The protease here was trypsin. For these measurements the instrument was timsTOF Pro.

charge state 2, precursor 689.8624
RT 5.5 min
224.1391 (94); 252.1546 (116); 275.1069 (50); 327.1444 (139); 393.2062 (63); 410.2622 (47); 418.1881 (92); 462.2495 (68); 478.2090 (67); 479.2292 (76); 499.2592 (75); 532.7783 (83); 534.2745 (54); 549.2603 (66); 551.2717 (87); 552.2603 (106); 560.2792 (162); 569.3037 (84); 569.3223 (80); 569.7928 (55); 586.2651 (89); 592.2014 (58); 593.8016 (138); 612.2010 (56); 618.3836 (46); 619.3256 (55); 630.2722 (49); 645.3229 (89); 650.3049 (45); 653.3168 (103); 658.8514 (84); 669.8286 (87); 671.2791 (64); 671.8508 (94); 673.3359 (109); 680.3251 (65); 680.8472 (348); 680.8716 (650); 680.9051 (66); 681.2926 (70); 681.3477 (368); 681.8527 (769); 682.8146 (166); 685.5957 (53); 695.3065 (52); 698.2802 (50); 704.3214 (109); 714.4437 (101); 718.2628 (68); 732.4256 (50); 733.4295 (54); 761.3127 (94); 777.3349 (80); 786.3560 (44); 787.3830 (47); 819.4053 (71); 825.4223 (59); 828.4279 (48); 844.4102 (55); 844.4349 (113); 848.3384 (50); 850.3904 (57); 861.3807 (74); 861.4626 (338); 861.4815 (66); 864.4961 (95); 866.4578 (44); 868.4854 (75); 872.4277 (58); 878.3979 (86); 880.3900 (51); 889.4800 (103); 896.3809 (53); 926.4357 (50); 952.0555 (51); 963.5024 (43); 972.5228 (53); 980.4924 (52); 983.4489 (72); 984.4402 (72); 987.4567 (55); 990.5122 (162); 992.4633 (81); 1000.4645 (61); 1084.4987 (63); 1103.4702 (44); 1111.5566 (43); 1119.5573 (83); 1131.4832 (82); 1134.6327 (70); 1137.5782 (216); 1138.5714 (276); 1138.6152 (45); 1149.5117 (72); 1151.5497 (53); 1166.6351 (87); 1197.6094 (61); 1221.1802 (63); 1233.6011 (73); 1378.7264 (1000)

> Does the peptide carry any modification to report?
Nope.

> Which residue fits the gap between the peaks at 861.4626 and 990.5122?
The gap is 129.0496, which matches glutamate (E), residue mass 129.0426.

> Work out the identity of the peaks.
y5 618.3836; y6 732.4256; y7 861.4626; y8 990.5122; y9 1137.5782; b9^2 560.2792; y7-NH3 844.4349; y9-H2O 1119.5573; b2-H2O 224.1391; b5-NH3 630.2722; b7-NH3 872.4277; b8-H2O 1000.4645; b9-H2O^2 551.2717; precursor-NH3^2 681.3477; precursor 1378.7264

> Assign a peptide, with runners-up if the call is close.
QIFEENKETLK (confidence 99%)

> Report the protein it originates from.
Transmembrane protein 208 (Tmem208, Q9CR96), residues 14 to 24.

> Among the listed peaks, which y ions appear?
y5, y6, y7, y8 and y9.

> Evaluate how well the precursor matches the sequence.
Theory gives m/z 689.8643; the error is then -2.7 ppm.